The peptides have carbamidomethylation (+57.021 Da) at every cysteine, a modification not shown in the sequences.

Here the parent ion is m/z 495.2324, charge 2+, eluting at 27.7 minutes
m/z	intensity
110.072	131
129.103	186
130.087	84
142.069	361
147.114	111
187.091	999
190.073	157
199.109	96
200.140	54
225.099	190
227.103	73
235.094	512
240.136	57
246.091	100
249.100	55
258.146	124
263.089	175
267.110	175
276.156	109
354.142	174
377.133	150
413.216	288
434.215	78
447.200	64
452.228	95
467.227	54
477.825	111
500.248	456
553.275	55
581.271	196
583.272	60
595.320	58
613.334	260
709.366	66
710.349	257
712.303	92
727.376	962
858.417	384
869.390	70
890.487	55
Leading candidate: MMNLSHEK
Match confidence: 99%
PTMs: none | Formula: C40H68N12O13S2 | Mass error: +3.3 ppm | Backbone bonds with an ion: 7 of 7 | Protein match: Tyrosine-protein kinase BTK (BTK, Q06187) | Order not fixed by the main ion series: none
Fragment assignments:
y(1): 147.114
y(2): 276.156
y(3): 413.216
y(4): 500.248
y(5): 613.334
y(6): 727.376
y(7): 858.417
b(2): 263.089
b(3): 377.133
y(1)-H2O: 129.103
y(1)-NH3: 130.087
y(2)-H2O: 258.146
y(5)-H2O: 595.320
y(6)-H2O: 709.366
y(6)-NH3: 710.349
a(2): 235.094
int. SH: 225.099
int. MN: 246.091
int. HE-H2O: 249.100
int. HE: 267.110
int. SHE: 354.142
int. NLSH: 452.228
int. LSHE: 467.227
imm(H): 110.072

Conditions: Origin (species): Homo sapiens. Tandem mass spectra were obtained by HCD.